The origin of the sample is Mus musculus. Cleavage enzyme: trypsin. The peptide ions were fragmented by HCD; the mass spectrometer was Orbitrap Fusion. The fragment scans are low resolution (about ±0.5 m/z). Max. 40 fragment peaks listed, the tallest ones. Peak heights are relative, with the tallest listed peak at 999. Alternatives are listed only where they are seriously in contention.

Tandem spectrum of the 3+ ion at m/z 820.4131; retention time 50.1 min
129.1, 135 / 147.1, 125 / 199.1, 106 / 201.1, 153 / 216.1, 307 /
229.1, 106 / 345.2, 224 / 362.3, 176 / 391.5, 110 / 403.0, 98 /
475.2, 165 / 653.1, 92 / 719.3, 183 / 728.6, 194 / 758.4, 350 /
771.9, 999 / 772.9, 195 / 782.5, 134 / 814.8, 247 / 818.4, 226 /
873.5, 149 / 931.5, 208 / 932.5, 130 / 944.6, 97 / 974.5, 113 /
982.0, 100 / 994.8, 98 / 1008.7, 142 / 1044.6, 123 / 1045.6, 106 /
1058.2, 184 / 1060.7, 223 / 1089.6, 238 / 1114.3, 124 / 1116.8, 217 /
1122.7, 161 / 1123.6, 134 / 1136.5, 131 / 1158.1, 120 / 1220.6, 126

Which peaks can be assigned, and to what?
147.1 → y1
362.3 → y3
475.2 → y4
719.3 → y6
818.4 → y7
931.5 → y8
1044.6 → y9
771.9 → y13^2
1008.7 → y17^2
1058.2 → y18^2
1122.7 → y19^2
216.1 → b2
345.2 → b3
129.1 → y1-H2O
199.1 → b2-NH3
932.5 → y8+i

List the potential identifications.
SQEVEEKSQQNQLLVDELSQK [near certain]

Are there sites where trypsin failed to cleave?
Missed cleavage count: 1; located after K7.

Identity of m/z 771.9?
Peak at m/z 771.9, assigned y13^2: the last 13 residues (QQNQLLVDELSQK), charge 2+.

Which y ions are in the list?
y1, y3, y4, y6, y7, y8, y9, y13, y17, y18 and y19.